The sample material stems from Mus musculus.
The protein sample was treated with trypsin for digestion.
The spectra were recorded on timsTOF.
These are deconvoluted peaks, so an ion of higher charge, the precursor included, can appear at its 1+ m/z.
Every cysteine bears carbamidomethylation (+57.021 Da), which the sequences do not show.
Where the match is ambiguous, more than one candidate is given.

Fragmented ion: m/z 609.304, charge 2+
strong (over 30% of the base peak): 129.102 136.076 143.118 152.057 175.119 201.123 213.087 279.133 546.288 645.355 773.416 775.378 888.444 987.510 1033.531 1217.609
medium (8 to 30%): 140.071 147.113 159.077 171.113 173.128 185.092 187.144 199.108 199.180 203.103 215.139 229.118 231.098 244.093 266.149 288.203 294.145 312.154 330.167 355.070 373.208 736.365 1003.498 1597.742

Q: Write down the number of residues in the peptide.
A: Length: 10 residues.

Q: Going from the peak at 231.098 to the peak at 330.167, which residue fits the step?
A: That is a gap of 99.069, so it matches valine (V) (residue mass 99.068).

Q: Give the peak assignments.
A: 175.119 is y1, 288.203 is y2, 546.288 is y4, 645.355 is y5, 773.416 is y6, 888.444 is y7, 987.510 is y8, 231.098 is b2, 330.167 is b3, 213.087 is b2-H2O, 312.154 is b3-H2O, 203.103 is a2, 1217.609 is precursor

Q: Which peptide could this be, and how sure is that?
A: ETVDQVEELR
Certainty: confident, 99%
Other possibilities: none

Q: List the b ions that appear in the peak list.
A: b2 and b3.

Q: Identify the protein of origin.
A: Cytoplasmic dynein 1 heavy chain 1 (Dync1h1, Q9JHU4), residues 3208 to 3217.

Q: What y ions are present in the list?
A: y1, y2, y4, y5, y6, y7 and y8.

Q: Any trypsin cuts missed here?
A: No, none.